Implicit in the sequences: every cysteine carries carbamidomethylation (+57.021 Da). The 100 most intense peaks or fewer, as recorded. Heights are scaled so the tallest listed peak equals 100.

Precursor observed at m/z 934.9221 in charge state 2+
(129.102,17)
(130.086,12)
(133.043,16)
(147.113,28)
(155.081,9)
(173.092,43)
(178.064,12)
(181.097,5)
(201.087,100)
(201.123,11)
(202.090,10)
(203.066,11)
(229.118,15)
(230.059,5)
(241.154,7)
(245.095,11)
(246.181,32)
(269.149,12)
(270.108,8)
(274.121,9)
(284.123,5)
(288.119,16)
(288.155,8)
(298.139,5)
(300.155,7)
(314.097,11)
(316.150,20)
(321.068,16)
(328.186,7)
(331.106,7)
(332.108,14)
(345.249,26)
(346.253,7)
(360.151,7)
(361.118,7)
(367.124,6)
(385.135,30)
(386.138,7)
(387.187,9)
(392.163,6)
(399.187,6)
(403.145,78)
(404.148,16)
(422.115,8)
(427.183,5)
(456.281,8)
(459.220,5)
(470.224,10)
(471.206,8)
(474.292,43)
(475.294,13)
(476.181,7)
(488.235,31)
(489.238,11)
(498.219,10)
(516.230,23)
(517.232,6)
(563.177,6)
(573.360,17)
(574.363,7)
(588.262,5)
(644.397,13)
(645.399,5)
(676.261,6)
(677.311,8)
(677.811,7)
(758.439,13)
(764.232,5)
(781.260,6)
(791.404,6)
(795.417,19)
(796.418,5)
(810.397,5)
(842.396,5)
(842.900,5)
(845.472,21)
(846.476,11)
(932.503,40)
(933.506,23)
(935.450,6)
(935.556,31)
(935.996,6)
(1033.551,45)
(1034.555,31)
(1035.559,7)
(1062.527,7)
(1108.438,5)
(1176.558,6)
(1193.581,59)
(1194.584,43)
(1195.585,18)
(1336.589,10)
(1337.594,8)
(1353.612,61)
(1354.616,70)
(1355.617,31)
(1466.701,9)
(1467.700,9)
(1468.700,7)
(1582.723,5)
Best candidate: AESDICCTSSNAVEVVK
Certainty: secure, 99%
Could also be: none
Mods: only the fixed ones
Molecular formula: C74H125N21O31S2
Calculated monoisotopic mass: 1867.8292 Da
Error: +0.3 ppm
Share of listed intensity explained: 83%
Backbone bonds with an ion: 15 of 16
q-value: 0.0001
From protein: Quinolinate synthase (nadA, A3DHX9)
Residues: 122-138
Species: Acetivibrio thermocellus
Ion assignments: y1-H2O 129.10, y1-NH3 130.09, imm. C(cam) 133.04, y1 147.11, a2 173.09, b2 201.09, DI-CO internal 201.12, b2 M+1 202.09, SD internal 203.07, DI internal 229.12, y2 246.18, b3-H2O 270.11, IC internal 274.12, b3 288.12, SDI-H2O internal 298.14, AVE internal 300.16, ESD-H2O internal 314.10, SDI internal 316.15, CC internal 321.07, VEV internal 328.19, ESD internal 332.11, y3 345.25, y3 M+1 346.25, SSNA internal 360.15, b4-H2O 385.14, b4-H2O M+1 386.14, b4 403.15, b4 M+1 404.15, CCT internal 422.12, y4-H2O 456.28, y4 474.29, y4 M+1 475.29, SDIC internal 476.18, a5 488.24, a5 M+1 489.24, b5-H2O 498.22, b5 516.23, b5 M+1 517.23, y5 573.36, y5 M+1 574.36, y6 644.40, y6 M+1 645.40, b6 676.26, y12++ 677.31, y12++ M+1 677.81, y7 758.44, y8 845.47, y8 M+1 846.48, y9 932.50, y9 M+1 933.51, y10 1033.55, y10 M+1 1034.56, y10 M+2 1035.56, y11-NH3 1176.56, y11 1193.58, y11 M+1 1194.58, y11 M+2 1195.59, y12-NH3 1336.59, y12-NH3 M+1 1337.59, y12 1353.61, y12 M+1 1354.62, y12 M+2 1355.62, y13 1466.70, y13 M+1 1467.70, y13 M+2 1468.70

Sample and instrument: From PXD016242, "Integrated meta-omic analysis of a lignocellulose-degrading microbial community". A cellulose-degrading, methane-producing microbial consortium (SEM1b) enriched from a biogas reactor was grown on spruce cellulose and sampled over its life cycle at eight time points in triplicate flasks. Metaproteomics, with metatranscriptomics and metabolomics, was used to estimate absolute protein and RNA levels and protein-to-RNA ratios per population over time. The digestion used trypsin. Mass spectrometer Q Exactive, fragmentation HCD.